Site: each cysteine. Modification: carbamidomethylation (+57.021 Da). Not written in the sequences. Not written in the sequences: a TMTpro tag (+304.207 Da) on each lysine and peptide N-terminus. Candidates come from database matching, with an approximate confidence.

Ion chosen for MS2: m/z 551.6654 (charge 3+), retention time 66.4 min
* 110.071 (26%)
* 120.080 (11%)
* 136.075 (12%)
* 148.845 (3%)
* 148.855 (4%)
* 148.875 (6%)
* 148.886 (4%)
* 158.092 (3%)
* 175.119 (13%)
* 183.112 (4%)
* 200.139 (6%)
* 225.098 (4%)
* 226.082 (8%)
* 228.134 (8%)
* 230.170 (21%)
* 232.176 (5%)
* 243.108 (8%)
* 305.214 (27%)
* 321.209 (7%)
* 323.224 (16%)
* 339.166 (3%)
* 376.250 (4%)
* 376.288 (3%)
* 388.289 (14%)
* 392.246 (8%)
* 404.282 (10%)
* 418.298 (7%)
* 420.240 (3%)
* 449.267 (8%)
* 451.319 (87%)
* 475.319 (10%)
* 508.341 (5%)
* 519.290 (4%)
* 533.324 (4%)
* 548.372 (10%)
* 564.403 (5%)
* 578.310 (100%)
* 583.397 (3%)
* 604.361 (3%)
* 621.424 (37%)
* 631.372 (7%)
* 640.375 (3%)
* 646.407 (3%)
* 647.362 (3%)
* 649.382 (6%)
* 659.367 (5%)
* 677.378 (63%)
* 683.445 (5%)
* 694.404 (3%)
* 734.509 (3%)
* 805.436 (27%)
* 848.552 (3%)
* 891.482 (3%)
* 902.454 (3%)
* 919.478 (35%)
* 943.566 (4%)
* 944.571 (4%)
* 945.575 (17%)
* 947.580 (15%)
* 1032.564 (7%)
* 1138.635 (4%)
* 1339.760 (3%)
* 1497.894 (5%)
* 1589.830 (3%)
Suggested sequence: SGEVQNLAVK
Assignment confidence: firm, 99%
Could also be: none close
Formula: C60[13C]14H127N15[15N]4O22
Precursor error: -0.6 ppm
Bond coverage: 8 of 9
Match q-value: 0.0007
Source protein: Cullin-associated NEDD8-dissociated protein 2 (Cand2, Q6ZQ73)
Taxon: Mus musculus
Observed mass: 1651.974 Da
Stretches of unproven order: A8-V9
Fragment matches:
* 110.071 (26%) "n/a"
* 120.080 (11%) "n/a"
* 136.075 (12%) "n/a"
* 148.845 (3%) "n/a"
* 148.855 (4%) "n/a"
* 148.875 (6%) "n/a"
* 148.886 (4%) "n/a"
* 158.092 (3%) "n/a"
* 175.119 (13%) "n/a"
* 183.112 (4%) "n/a"
* 200.139 (6%) "int. VQ-CO"
* 225.098 (4%) "n/a"
* 226.082 (8%) "n/a"
* 228.134 (8%) "int. VQ"
* 230.170 (21%) "n/a"
* 232.176 (5%) "n/a"
* 243.108 (8%) "int. QN"
* 305.214 (27%) "intact tag"
* 321.209 (7%) "n/a"
* 323.224 (16%) "n/a"
* 339.166 (3%) "n/a"
* 376.250 (4%) "n/a"
* 376.288 (3%) "n/a"
* 388.289 (14%) "n/a"
* 392.246 (8%) "b1"
* 404.282 (10%) "n/a"
* 418.298 (7%) "n/a"
* 420.240 (3%) "n/a"
* 449.267 (8%) "b2"
* 451.319 (87%) "y1"
* 475.319 (10%) "n/a"
* 508.341 (5%) "n/a"
* 519.290 (4%) "n/a"
* 533.324 (4%) "n/a"
* 548.372 (10%) "n/a"
* 564.403 (5%) "n/a"
* 578.310 (100%) "b3"
* 583.397 (3%) "n/a"
* 604.361 (3%) "n/a"
* 621.424 (37%) "y3"
* 631.372 (7%) "y9++"
* 640.375 (3%) "n/a"
* 646.407 (3%) "n/a"
* 647.362 (3%) "n/a"
* 649.382 (6%) "a4"
* 659.367 (5%) "b4-H2O"
* 677.378 (63%) "b4"
* 683.445 (5%) "n/a"
* 694.404 (3%) "n/a"
* 734.509 (3%) "y4"
* 805.436 (27%) "b5"
* 848.552 (3%) "y5"
* 891.482 (3%) "a6"
* 902.454 (3%) "b6-NH3"
* 919.478 (35%) "b6"
* 943.566 (4%) "n/a"
* 944.571 (4%) "n/a"
* 945.575 (17%) "n/a"
* 947.580 (15%) "n/a"
* 1032.564 (7%) "b7"
* 1138.635 (4%) "n/a"
* 1339.760 (3%) "n/a"
* 1497.894 (5%) "n/a"
* 1589.830 (3%) "n/a"

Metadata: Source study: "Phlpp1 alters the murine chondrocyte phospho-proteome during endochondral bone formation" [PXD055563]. The sample was taken from Mus musculus. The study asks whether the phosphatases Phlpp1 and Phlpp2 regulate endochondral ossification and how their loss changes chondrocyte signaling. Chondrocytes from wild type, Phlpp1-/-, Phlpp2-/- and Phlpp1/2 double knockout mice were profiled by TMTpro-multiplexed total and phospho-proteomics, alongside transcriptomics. Conditions of this sample: material: chondrocytes; extract: total protein (unenriched); fraction: 04. Proteins were subjected to digestion with trypsin. MS/MS acquired on Orbitrap Fusion Lumos.